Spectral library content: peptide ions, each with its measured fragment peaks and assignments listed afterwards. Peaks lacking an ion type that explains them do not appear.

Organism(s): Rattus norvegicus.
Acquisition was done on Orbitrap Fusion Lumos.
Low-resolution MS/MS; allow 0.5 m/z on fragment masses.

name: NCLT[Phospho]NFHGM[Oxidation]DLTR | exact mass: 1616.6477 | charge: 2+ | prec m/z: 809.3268
175.08|71 [y1]
218.03|93 [b2]
303.16|27 [a3]
331.13|50 [b3]
389.29|50 [y3]
504.29|33 [y4]
644.29|100 [y10++]
708.29|50 [y6]
709.28|25 [y6 isotope]
845.48|46 [y7]
Match probability: 99%